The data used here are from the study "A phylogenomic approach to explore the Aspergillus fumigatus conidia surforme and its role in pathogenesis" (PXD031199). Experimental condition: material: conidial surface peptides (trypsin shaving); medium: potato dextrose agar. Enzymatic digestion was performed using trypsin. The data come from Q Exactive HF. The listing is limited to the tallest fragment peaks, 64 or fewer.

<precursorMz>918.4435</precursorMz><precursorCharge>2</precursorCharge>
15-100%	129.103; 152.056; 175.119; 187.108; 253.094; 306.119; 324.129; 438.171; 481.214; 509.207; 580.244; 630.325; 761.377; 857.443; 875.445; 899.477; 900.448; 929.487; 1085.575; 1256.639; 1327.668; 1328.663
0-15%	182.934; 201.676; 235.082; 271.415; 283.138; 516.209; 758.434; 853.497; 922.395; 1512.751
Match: HDANAAGNGVGNKGNANVR
Confidence: firm, 99%
Error: -3.2 ppm; Backbone bonds with an ion: 9 of 18; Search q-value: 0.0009; Protein: Hydrophobin (ALT_6773, A0AAN5YI07); Protein positions: 22-40; Specificity: one end was not made by the enzyme
Fragment ions:
175.119	y1
235.082	b2-H2O
253.094	b2
306.119	b3-H2O
324.129	b3
438.171	b4
481.214	a5
509.207	b5
580.244	b6
630.325	y6
929.487	y9
1085.575	y11
1256.639	y13
1327.668	y14
1328.663	y14 13C
1512.751	y16